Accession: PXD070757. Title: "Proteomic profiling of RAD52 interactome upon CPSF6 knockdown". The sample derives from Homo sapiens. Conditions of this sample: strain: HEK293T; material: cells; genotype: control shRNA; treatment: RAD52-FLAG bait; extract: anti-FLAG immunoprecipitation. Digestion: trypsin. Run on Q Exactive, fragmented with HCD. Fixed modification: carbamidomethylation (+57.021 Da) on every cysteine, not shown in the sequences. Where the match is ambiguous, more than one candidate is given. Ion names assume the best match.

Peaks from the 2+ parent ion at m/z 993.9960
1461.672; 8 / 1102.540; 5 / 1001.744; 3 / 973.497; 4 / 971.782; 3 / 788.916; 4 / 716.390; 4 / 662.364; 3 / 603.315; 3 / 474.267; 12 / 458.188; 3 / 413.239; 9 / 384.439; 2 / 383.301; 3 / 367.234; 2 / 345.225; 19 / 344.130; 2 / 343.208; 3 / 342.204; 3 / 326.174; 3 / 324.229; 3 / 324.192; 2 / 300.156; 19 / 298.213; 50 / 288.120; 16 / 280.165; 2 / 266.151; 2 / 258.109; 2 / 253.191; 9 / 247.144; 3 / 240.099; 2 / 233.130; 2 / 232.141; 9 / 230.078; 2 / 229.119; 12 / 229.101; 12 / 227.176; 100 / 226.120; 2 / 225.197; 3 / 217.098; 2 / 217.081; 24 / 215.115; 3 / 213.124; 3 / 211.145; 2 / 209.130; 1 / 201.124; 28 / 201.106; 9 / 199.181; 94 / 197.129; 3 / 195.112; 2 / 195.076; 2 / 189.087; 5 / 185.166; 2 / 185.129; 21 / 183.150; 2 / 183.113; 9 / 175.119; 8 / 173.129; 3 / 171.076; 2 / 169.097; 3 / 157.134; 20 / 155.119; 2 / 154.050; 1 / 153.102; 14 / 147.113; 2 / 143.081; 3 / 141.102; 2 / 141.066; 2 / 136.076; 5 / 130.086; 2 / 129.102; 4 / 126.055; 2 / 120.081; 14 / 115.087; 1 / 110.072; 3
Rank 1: unassigned
Neutral mass: 1985.977 Da